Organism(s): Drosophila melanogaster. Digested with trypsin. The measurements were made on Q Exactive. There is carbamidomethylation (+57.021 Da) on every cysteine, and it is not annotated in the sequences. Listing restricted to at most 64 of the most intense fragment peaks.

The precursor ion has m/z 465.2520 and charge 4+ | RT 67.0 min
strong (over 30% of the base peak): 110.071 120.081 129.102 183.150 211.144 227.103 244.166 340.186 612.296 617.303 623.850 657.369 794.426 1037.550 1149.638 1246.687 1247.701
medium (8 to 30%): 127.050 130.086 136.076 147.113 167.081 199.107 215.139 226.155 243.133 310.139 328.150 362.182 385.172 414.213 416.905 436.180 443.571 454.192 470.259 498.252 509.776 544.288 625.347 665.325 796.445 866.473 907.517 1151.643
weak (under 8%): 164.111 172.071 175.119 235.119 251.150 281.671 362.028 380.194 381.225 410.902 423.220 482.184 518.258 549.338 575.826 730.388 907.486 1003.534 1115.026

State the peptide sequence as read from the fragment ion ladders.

Neutral mass 1856.979 Da (precursor m/z 465.2520, 4+).

y ions: C-terminus first, starting mass water plus a proton (19.018):
y1 147.113: +128.095 = K
y2 244.166: +97.053 = P
y3 381.225: +137.059 = H
y4 544.288: +163.063 = Y
y5 657.369: +113.081 = L/I
y6 794.426: +137.057 = H
y7 907.517: +113.091 = L/I
y9 1149.638: +242.121 = possibly E + L/I, or K + N, or N + Q
y10 1246.687: +97.049 = P
From the final y ion to the full peptide (MH+): 611.30 = a stretch that the mass alone does not identify

The b ladder begins at 1.007 (a proton) and is read from the N-terminus:
b2 211.144: +210.137 = possibly L/I + P
b3 340.186: +129.042 = E
b5 498.252: +158.066 = possibly A + S, or G + T
b6 612.296: +114.044 = N

So far the sequence reads <210.137>E<158.066>NP<242.121>LHLYHPK, with masses in place of the unread parts. Each L may be isoleucine.

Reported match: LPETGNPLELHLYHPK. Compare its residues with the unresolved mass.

210.137 = LP (calculated 210.137)
158.066 = TG (calculated 158.069)
242.121 = LE (calculated 242.127)
Calculated mass 1856.978 Da; observed 1856.979 Da.

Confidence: 0.99
Ions assigned: immonium H (110.071), y1-H2O (129.102), y1-NH3 (130.086), immonium Y (136.076), y1 (147.113), int. GN (172.071), a2 (183.150), int. PE-CO (199.107), b2 (211.144), int. LE-CO (215.139), y2-H2O (226.155), int. PE (227.103), int. HP (235.119), int. LE (243.133), y2 (244.166), int. LH (251.150), int. PET-H2O (310.139), int. PET (328.150), b3 (340.186), int. ELH-H2O (362.182), int. ELH (380.194), y3 (381.225), int. PETG (385.172), int. HLY (414.213), b4-H2O (423.220), a5 (470.259), b5 (498.252), y8-H2O^2 (509.776), y4 (544.288), b6 (612.296), y10^2 (623.850), y5 (657.369), b13-H2O^2 (730.388), y6 (794.426), y7 (907.517), y9 (1149.638), y10 (1246.687)